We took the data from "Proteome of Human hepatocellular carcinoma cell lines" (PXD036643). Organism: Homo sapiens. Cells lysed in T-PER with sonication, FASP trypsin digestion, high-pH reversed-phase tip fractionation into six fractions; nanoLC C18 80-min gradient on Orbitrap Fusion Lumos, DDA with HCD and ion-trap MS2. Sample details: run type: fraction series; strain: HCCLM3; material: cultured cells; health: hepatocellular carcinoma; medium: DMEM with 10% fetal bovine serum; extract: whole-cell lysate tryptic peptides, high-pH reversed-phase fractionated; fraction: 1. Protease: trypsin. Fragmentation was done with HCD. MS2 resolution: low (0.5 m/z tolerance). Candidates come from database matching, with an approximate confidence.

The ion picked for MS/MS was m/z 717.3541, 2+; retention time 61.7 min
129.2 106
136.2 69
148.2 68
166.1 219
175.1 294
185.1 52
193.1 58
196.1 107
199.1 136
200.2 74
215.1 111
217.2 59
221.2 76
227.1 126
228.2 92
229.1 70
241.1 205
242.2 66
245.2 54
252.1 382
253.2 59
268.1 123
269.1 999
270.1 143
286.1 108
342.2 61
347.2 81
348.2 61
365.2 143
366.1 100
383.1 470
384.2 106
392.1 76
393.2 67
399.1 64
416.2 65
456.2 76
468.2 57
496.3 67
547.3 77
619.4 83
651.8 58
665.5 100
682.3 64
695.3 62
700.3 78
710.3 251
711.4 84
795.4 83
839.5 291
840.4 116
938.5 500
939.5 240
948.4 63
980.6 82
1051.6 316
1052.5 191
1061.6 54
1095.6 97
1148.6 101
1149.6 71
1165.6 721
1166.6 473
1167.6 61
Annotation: 175.1 y1 +R, 416.2 y3 +LQ, 547.3 y4 +M, 710.3 y5 +Y, 839.5 y6 +E, 938.5 y7 +V, 1051.6 y8 +I, 1165.6 y9 +N, 651.8 y10(2+) +H, 269.1 b2 +MH, 383.1 b3 +N, 496.3 b4 +I, 286.1 y2-NH3, 399.1 y3-NH3, 1148.6 y9-NH3, 365.2 b3-H2O, 241.1 a2, 468.2 a4, 136.2 Imm-Y, 384.2 b3 M+1, 711.4 y5 M+1, 840.4 y6 M+1, 939.5 y7 M+1, 1052.5 y8 M+1, 1149.6 y9-NH3 M+1, 1166.6 y9 M+1
Leading candidate: MHNIVEYMLQR
Confidence: 99%
Formula: C62H100N18O17S2; Share of listed intensity explained: 63%; Cleavages seen: 9 of 10; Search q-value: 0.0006; Source protein: Transportin-1 (TNPO1, Q92973); Location: 262-272; Cleavage: one end was not made by the enzyme